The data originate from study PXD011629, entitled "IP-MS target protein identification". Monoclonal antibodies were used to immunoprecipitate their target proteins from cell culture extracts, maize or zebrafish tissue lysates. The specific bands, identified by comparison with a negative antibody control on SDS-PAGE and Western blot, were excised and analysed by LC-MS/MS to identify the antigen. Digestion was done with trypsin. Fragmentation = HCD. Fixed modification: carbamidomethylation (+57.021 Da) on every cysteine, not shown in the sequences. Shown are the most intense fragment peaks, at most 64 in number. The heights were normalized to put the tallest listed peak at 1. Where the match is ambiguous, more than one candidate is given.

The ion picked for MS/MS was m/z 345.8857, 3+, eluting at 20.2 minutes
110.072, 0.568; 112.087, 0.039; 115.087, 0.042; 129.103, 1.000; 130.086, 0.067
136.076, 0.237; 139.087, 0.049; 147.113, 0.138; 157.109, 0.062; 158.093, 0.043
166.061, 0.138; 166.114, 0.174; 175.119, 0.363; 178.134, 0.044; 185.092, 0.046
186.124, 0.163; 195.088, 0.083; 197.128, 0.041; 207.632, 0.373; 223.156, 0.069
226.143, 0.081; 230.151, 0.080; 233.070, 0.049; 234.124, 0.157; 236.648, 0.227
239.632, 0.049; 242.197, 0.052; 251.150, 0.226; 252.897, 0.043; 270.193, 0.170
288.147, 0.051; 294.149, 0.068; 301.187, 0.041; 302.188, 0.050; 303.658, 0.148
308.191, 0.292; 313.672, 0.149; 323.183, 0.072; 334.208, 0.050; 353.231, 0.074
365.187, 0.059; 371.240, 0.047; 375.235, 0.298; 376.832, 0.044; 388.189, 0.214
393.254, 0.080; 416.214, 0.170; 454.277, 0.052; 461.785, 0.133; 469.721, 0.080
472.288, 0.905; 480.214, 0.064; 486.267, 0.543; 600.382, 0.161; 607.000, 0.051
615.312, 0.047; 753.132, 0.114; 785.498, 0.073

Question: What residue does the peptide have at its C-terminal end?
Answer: Arginine (R).

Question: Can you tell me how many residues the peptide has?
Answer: 9 residues in total.

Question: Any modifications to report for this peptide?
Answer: No, none to report.

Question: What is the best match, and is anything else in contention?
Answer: LHGKKPSLR
Reliability: almost certain

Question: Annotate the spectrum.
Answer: y4 = 472.29; immonium H = 110.07; y1 = 175.12; y3 = 375.24; y8(3+) = 308.19; y4(2+) = 236.65; b2 = 251.15; y2-H2O = 270.19; y5 = 600.38; y8(2+) = 461.79; y7(2+) = 393.25; y7 = 785.50; HGK internal = 323.18; a2 = 223.16; y1-H2O = 157.11; y4-H2O = 454.28; y1-NH3 = 158.09; immonium R-NH3 = 112.09